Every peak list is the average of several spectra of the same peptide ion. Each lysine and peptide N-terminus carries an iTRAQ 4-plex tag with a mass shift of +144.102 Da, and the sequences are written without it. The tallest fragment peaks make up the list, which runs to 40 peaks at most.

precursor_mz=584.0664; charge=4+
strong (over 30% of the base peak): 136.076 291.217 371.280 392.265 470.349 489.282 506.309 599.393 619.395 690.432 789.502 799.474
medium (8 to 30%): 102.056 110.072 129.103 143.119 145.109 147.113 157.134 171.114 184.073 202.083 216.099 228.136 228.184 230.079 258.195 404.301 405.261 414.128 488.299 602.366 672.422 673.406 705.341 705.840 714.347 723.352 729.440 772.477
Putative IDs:
#1 LIVEEATNDDNSVVALNTK, very high
Modified residues: only the fixed ones
Molecular formula: C94[13C]6H169N25[15N]2O36
Calculated monoisotopic mass: 2332.2366 Da
Intensity explained: 77%
Bond coverage: 11 of 18
Order taken from the database: E5-A6, T7-V13
Fragment ions: 291.217 [y1], 392.265 [y2], 506.309 [y3], 619.395 [y4], 690.432 [y5], 789.502 [y6], 258.195 [b1], 371.280 [b2], 470.349 [b3], 599.393 [b4], 799.474 [b6], 488.299 [y3-H2O], 489.282 [y3-NH3], 602.366 [y4-NH3], 672.422 [y5-H2O], 673.406 [y5-NH3], 772.477 [y6-NH3], 143.119 [internal-VA-CO], 171.114 [internal-VA], 184.073 [internal-NS-H2O], 202.083 [internal-NS], 216.099 [internal-TN], 228.136 [internal-LN], 230.079 [internal-ND], 102.056 [imm(E)], 145.109 [whole tag]

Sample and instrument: Sample source (organism): Plasmodium falciparum. Method used for fragmentation: HCD.